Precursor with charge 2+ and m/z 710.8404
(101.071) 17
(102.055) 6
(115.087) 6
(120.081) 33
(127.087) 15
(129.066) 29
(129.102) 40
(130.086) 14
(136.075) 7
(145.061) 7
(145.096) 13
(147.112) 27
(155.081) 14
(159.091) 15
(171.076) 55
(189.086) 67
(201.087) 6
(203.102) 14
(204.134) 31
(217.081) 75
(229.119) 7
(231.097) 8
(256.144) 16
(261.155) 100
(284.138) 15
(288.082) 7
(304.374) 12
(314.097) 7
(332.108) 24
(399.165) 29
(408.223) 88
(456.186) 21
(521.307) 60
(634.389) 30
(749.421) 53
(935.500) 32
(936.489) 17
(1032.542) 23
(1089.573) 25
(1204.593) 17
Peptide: TDDGPWDILFGGK (0.99)
Elemental formula: C65H93N15O21
Calculated monoisotopic mass: 1419.6670 Da
Matched intensity: 82%
Bond coverage: 11 of 12
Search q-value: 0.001
Source protein: ER membrane protein complex subunit 1 (PCOR1329_LOCUS22229, A0ABN9RN55)
Position in protein: 237-249
Matched peaks: 120.081 immonium F, 127.087 internal GP-CO, 129.102 y1-H2O+, 130.086 y1-NH3+, 147.112 y1+, 155.081 internal GP, 159.091 immonium W, 189.086 a2+, 204.134 y2+, 217.081 b2+, 229.119 internal DI, 256.144 internal PW-CO, 261.155 y3+, 284.138 internal PW, 288.082 internal DDG, 314.097 b3-H2O+, 332.108 b3+, 399.165 internal PWD, 408.223 y4+, 456.186 internal DGPW, 521.307 y5+, 634.389 y6+, 749.421 y7+, 935.500 y8+, 1032.542 y9+, 1089.573 y10+, 1204.593 y11+

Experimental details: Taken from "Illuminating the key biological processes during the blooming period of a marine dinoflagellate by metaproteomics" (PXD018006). The sample material stems from Prorocentrum donghaiense. Experimental condition: material: cells (field phytoplankton); setting: coastal sea, dinoflagellate bloom area; extract: tryptic peptides, high-pH reversed-phase fraction. Proteolysis was carried out with trypsin. Fragmentation was carried out by HCD, with Q Exactive HF as the instrument.